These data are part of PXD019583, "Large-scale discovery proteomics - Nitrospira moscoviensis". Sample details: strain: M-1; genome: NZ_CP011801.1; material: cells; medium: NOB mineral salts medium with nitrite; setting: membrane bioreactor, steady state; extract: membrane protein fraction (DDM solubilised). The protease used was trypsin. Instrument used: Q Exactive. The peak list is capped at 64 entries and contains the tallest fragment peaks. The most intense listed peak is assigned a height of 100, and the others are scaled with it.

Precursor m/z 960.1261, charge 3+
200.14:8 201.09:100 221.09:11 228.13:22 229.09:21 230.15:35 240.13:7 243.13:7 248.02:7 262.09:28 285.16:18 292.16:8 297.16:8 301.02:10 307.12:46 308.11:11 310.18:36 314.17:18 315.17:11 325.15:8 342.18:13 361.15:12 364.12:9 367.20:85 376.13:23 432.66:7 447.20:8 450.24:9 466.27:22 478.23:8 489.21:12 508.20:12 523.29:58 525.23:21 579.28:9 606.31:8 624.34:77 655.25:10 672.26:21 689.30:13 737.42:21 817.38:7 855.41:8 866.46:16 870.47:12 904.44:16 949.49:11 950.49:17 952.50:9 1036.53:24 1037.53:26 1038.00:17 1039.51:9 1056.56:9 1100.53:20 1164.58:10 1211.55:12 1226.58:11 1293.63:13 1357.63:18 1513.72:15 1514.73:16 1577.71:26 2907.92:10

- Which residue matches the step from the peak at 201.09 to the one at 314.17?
  Between the peaks lies a gap of 113.08, matching leucine or isoleucine (L/I), for which the residue mass is 113.08.

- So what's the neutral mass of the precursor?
  Multiplying (m/z − 1.00728) by 3 gives a neutral mass of 2877.356 Da.

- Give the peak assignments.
  310.18 y2 | 367.20 y3 | 466.27 y4 | 523.29 y5 | 624.34 y6 | 737.42 y7 | 866.46 y8 | 1100.53 y10 | 1357.63 y12 | 1577.71 y14 | 201.09 b2 | 314.17 b3 | 292.16 y2-H2O | 1036.53 y10-CH4SO | 1164.58 y11-CH4SO | 1513.72 y14-CH4SO | 525.23 b5-NH3 | 672.26 b6-NH3 | 817.38 b15-NH3(2+) | 200.14 int LN-CO | 221.09 int GY | 228.13 int LN | 229.09 int NN | 230.15 int TK | 243.13 int EL | 262.09 int NM(+15.99) | 285.16 int VQG | 315.17 int TGVG | 342.18 int LNN | 361.15 int NM(+15.99)V | 364.12 int SM(+15.99)E | 376.13 int NNM(+15.99) | 450.24 int TKGY | 478.23 int KGYE | 489.21 int LNNM(+15.99) | 508.20 int YEQS | 1514.73 y14-CH4SO+i

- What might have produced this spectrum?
  AELNNM(+15.99)VQGVTKGYEQSM(+15.99)EITGVGYK [99%]

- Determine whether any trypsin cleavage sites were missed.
  The missed-cleavage count is 1, with no cut after K12.

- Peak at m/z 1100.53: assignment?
  m/z 1100.53 corresponds to y10, i.e. the last 10 residues (SMEITGVGYK), charge 1+.

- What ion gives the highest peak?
  m/z 201.09 corresponds to b2, i.e. the first 2 residues (AE), charge 1+.

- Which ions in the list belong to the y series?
  y2, y3, y4, y5, y6, y7, y8, y10, y12 and y14.